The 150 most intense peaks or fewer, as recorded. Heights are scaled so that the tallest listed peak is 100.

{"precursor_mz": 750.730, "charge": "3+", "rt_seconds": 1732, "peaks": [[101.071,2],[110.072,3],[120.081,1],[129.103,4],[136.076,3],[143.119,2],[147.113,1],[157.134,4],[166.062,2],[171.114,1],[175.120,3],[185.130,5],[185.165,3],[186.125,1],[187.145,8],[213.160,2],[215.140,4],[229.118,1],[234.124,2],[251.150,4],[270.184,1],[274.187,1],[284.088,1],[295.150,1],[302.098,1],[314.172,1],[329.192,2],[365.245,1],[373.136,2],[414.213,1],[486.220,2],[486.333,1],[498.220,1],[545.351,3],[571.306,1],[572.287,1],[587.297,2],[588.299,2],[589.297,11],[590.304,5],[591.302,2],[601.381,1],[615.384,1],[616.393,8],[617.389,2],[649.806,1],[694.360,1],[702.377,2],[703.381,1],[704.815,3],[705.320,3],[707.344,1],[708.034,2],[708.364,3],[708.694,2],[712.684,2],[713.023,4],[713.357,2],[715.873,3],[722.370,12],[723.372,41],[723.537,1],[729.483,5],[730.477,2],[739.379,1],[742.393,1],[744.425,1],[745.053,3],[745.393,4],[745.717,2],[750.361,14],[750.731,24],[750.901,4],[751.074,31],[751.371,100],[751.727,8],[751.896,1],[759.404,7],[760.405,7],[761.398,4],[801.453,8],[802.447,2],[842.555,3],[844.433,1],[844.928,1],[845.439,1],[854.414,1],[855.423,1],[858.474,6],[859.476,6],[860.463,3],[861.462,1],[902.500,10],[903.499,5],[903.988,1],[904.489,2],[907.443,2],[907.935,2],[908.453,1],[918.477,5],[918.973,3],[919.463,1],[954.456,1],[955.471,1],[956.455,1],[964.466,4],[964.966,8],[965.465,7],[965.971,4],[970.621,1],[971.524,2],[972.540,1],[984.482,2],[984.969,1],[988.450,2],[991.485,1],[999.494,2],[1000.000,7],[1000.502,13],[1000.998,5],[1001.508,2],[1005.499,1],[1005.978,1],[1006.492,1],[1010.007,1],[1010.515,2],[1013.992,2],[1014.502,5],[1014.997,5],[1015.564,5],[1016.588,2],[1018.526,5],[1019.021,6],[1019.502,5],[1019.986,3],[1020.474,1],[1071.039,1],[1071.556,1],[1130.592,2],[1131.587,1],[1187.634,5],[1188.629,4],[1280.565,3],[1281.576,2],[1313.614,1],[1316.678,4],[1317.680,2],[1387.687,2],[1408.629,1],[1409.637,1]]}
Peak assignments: 750.731 (precursor^3+), 616.393 (y5), 187.145 (a2), 1019.021 (y16^2+ 13C), 729.483 (y6), 1018.526 (y16^2+), 745.393 (precursor-NH3^3+ 13C), 129.103 (y1-H2O), 215.140 (b2), 136.076 (Imm-Y), 1280.565 (b10), 704.815 (b11^2+), 745.053 (precursor-NH3^3+), 842.555 (y7), 545.351 (y4), 705.320 (b11^2+ 13C), 101.071 (Imm-Q), 486.220 (b8-NH3^2+), 904.489 (y14^2+ 13C), 1010.515 (y16-NH3^2+ 13C), 1281.576 (b10 13C), 988.450 (b8), 970.621 (y8), 903.988 (y14^2+), 147.113 (y1), 365.245 (y6^2+), 1409.637 (b11 13C), 1408.629 (b11), 1010.007 (y16-NH3^2+)
Possible peptides:
  TLNDMRQEYEQLIAKNRK [confident, 99%]
Molecular formula: C95H160N30O31S
Intensity explained: 17%
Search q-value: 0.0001
Measured neutral mass: 2249.168 Da
Probably co-isolated: IAEGDLTGEELVVR [z=2] - 175.120 (y1), 185.130 (b2), 274.187 (y2), 314.172 (b3), 615.384 (y5), 744.425 (y6), 801.453 (y7), 902.500 (y8), 1187.634 (y11), 1316.678 (y12)

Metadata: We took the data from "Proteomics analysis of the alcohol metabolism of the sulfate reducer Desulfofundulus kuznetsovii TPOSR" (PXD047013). The sample analysed here came from Desulfofundulus sp. TPOSR. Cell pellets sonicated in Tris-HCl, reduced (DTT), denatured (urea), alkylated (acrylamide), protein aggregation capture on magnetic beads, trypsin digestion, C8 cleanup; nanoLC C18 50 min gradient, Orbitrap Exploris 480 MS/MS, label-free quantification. Sample details: strain: TPOSR (DSM 110707); genome: GCF_011393055.1; material: cells; treatment: lactate (20 mM) as electron donor; time: mid-exponential phase. Protein cleavage by trypsin. The spectra come from Orbitrap Exploris 480, and fragmentation was by HCD.